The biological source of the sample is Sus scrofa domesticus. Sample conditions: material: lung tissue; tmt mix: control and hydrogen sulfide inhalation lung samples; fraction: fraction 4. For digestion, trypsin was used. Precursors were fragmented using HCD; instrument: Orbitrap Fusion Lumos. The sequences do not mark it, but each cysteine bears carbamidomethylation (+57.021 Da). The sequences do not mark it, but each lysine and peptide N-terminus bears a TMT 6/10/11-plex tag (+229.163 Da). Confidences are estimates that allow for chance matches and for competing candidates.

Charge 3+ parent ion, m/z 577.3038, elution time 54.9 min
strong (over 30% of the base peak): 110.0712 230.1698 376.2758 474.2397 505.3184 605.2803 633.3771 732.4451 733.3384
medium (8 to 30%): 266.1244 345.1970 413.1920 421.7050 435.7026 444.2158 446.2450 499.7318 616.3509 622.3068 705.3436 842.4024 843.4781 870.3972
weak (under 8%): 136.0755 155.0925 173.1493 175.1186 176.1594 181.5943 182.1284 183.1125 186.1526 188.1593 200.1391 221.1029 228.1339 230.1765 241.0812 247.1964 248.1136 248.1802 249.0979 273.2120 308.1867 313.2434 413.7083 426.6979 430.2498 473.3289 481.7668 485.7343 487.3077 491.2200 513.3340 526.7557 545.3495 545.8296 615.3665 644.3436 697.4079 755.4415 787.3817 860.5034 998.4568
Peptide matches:
1. DEMQHQVQEK	99%
PTMs: only the fixed ones
Formula: C67[13C]8H122N18[15N]2O24S
Calculated mass: 1728.8871 Da
Matched intensity: 79%
Bond coverage: 9 of 9
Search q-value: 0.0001
Taxon: Sus scrofa
Fragment assignments:
| m/z | ion |
|---|---|
| 733.3384 | b4 |
| 110.0712 | imm H |
| 605.2803 | b3 |
| 230.1698 | cleaved tag |
| 474.2397 | b2 |
| 376.2758 | y1 |
| 633.3771 | y3 |
| 505.3184 | y2 |
| 732.4451 | y4 |
| 705.3436 | a4 |
| 499.7318 | b6^2+ |
| 345.1970 | b1 |
| 435.7026 | b5^2+ |
| 616.3509 | y3-NH3 |
| 870.3972 | b5 |
| 446.2450 | a2 |
| 266.1244 | int QH |
| 843.4781 | y5-NH3 |
| 842.4024 | a5 |
| 615.3665 | y3-H2O |
| 487.3077 | y2-H2O |
| 860.5034 | y5 |
| 200.1391 | int QV-CO |
| 491.2200 | b6-NH3^2+ |
| 228.1339 | int QV |
| 308.1867 | y3-H2O^2+ |
| 426.6979 | b5-H2O^2+ |
| 998.4568 | b6 |